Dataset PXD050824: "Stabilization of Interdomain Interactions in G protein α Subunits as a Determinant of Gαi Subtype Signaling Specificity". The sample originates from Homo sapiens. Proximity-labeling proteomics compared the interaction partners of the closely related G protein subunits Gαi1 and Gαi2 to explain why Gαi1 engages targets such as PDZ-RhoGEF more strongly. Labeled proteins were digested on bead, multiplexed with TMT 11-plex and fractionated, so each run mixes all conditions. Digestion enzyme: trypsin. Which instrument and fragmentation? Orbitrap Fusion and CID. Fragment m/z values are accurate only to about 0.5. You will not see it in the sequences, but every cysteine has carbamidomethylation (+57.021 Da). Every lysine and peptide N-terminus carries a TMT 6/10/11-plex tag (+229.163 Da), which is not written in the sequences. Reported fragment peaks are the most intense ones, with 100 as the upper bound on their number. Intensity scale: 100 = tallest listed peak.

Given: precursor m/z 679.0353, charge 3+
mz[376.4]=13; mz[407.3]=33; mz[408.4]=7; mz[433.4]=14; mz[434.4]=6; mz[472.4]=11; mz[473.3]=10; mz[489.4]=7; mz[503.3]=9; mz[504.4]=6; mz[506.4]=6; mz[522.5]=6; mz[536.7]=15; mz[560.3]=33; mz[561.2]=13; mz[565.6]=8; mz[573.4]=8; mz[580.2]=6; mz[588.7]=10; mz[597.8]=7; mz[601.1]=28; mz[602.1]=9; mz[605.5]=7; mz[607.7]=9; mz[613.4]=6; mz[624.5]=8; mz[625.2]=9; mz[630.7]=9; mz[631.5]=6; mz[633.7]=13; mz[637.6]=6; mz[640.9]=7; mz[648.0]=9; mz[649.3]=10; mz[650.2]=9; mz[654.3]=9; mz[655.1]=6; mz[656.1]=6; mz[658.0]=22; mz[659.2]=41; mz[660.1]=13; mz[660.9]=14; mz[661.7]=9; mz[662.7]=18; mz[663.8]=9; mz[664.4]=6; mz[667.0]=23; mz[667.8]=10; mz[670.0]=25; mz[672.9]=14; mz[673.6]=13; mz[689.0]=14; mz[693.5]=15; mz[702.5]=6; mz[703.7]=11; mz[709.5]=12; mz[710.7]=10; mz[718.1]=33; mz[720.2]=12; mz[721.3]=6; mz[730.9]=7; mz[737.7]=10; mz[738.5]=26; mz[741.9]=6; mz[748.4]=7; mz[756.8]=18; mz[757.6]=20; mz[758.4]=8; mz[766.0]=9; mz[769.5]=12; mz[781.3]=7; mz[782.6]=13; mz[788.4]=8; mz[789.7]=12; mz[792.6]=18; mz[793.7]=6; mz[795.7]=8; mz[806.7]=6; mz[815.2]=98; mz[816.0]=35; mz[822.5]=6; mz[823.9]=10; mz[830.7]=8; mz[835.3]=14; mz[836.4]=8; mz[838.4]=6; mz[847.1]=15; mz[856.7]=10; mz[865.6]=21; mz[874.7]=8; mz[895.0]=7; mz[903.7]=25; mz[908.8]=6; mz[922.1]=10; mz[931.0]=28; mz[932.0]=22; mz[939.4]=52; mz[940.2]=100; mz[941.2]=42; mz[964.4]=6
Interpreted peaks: 407.3: y3 +TMR; 835.3: y7; 964.4: y8 +E; 718.1: y10++ +IK; 782.6: y11++ +E; 847.1: y12++ +E; 472.4: b2 +LE; 658.0: b7++; 693.5: b8++ +A; 757.6: b9++ +Q; 815.2: b10++ +D; 865.6: b11++ +T; 931.0: b12++ +M; 573.4: a3; 601.1: b6++ or b3; 408.4: y3 M+1; 836.4: y7 M+1
Putative peptide: LEEIKENAQDTMR (very high)
Modifications: only the fixed ones
Calculated monoisotopic mass: 2034.0821 Da
Share of listed intensity explained: 26%
Bond coverage: 11 of 12
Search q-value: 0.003